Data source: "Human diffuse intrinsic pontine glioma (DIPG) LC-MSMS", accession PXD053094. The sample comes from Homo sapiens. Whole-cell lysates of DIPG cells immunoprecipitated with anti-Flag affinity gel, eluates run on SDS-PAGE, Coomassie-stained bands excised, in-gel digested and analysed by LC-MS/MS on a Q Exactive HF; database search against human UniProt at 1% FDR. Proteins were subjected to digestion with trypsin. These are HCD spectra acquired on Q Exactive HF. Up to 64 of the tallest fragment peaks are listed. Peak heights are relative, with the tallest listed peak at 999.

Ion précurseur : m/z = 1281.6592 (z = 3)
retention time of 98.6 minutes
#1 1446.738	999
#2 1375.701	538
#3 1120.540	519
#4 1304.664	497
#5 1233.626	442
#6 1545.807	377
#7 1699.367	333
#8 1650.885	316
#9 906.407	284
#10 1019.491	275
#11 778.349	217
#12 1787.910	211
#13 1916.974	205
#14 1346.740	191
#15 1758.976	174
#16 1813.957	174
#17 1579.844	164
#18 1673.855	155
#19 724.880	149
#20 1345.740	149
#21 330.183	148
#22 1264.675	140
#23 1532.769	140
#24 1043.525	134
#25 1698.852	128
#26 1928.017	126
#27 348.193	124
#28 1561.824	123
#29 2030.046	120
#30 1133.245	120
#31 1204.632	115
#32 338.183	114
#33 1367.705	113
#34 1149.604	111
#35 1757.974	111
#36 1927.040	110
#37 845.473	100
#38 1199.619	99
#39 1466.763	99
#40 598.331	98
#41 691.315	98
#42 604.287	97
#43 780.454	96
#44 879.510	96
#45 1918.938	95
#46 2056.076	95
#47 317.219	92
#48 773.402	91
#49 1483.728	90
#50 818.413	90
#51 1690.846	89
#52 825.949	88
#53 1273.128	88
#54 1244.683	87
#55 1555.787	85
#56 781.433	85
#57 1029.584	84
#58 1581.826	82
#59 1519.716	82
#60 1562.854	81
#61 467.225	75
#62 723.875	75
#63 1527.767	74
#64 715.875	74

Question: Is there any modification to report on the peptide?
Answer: No, there is none to report.

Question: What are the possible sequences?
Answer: LFSVPHVVQQETTLAYLENQVAAALTLQSSHEYR
Reliability: secure

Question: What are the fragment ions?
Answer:
338.18 → y2
467.23 → y3
604.29 → y4
691.32 → y5
778.35 → y6
906.41 → y7
1019.49 → y8
1120.54 → y9
1233.63 → y10
1304.66 → y11
1375.70 → y12
1446.74 → y13
723.88 → y13^2+
1545.81 → y14
773.40 → y14^2+
1673.86 → y15
1787.91 → y16
1916.97 → y17
2030.05 → y18
1581.83 → y28^2+
1698.85 → y30^2+
348.19 → b3
879.51 → b8
1264.68 → b11
1466.76 → b13
1579.84 → b14
1650.89 → b15
825.95 → b15^2+
1813.96 → b16
1927.04 → b17
2056.08 → b18
1149.60 → b20^2+
330.18 → b3-H2O
724.88 → b13-H2O^2+
1561.82 → b14-H2O
781.43 → b14-H2O^2+
1699.37 → y30^2+ isotope

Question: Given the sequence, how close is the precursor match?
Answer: A theoretical m/z of 1281.6619 puts the error at -2.1 ppm.

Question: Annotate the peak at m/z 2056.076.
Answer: m/z 2056.076 is b18: the first 18 residues (LFSVPHVVQQETTLAYLE), charge 1+.